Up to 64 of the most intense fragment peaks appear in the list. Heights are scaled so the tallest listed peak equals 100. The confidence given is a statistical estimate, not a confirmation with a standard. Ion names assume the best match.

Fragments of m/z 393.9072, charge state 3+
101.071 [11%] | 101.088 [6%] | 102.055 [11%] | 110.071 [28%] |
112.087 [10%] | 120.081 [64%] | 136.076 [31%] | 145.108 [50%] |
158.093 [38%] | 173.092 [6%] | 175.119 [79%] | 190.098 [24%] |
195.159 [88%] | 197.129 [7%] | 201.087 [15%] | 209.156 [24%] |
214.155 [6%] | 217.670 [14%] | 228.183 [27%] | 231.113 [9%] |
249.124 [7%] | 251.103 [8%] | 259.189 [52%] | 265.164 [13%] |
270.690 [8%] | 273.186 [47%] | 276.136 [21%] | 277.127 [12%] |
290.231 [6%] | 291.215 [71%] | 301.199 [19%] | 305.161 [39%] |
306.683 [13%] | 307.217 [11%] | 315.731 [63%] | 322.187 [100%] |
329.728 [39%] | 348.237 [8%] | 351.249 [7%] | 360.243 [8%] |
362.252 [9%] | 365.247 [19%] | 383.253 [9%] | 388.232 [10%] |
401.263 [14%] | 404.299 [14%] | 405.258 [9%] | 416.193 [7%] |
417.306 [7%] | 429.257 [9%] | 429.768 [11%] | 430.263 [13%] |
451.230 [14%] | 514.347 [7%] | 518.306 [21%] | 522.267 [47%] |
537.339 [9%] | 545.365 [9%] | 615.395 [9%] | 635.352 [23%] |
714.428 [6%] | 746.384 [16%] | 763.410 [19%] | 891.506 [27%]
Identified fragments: 322.187 is y2; 175.119 is y1; 120.081 is Imm-F; 145.108 is cleaved tag; 273.186 is b2++; 522.267 is y4; 329.728 is b3++; 305.161 is y2-NH3; 158.093 is y1-NH3; 209.156 is b1++; 635.352 is y5; 365.247 is b4++; 763.410 is y6; 746.384 is y6-NH3; 201.087 is AE internal; 451.230 is y3; 429.768 is b5++; 102.055 is Imm-E; 101.071 is Imm-Q; 112.087 is Imm-R-NH3; 388.232 is p-NH3+++; 545.365 is b2; 417.306 is b1; 173.092 is AE-CO internal
Plausible peptides:
#1 [iTRAQ4plex]-K[iTRAQ4plex]QLAEFR	99%
Theoretical neutral mass: 1178.7015 Da
Share of listed intensity explained: 49%
From protein: Cilia- and flagella-associated protein 263 (Cfap263, Q8C5T8)
Position in protein: 311-317
Precursor neutral mass: 1178.700 Da

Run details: Taxonomy: Mus musculus. The enzyme used for digestion was trypsin. The experiment used Q Exactive as its mass spectrometer.